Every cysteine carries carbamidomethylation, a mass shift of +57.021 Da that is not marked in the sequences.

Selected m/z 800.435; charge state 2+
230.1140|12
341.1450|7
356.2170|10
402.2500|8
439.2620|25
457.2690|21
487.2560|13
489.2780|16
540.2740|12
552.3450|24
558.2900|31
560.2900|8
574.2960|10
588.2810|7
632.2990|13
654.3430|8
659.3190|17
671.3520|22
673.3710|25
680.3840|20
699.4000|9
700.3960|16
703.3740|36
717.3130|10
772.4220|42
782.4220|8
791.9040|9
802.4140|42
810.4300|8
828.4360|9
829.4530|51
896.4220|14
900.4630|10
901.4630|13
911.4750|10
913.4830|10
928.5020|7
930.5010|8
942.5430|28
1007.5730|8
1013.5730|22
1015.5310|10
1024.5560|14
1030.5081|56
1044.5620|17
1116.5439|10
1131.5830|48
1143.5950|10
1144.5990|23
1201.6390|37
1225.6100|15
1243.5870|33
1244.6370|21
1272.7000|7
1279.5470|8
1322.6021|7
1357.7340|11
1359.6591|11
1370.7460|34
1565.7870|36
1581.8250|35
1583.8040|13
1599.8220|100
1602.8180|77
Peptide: ELLTIEETIAKEPN
Match confidence: 99%
Modified residues: none
Theoretical neutral mass: 1598.8403 Da
Intensity explained: 31%
Backbone bonds with an ion: 9 of 13
From protein: ATP synthase F1, delta subunit (AM587_10004039, W2HKT2)
Position in protein: 76-89
Protein's organism: Phytophthora nicotianae
Termini: one end was not made by the enzyme
Explained peaks: y2 at 230.1140; y3-H2O at 341.1450; b3 at 356.2170; b4-H2O at 439.2620; b4 at 457.2690; y4 at 487.2560; y5-H2O at 540.2740; b5-H2O at 552.3450; y5 at 558.2900; y6-NH3 at 654.3430; b6 at 699.4000; y7 at 772.4220; b7-H2O at 810.4300; b7 at 828.4360; y8 at 901.4630; b8-H2O at 911.4750; b9-H2O at 1024.5560; y9 at 1030.5081; y10 at 1143.5950; y11 at 1244.6370; y12 at 1357.7340; b12 at 1370.7460

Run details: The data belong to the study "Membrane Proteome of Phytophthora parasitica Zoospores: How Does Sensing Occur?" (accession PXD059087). The analysed material came from Phytophthora nicotianae. Experimental condition: material: zoospore flagella membrane fraction; time: zoospore stage; medium: V8 liquid medium, then 2% water agar for 7 days, zoospores released in water; extract: membrane-enriched (Mem-PER), SDS-PAGE gel band in-gel tryptic digest. Protease: trypsin. What were the spectra measured on? timsTOF Pro.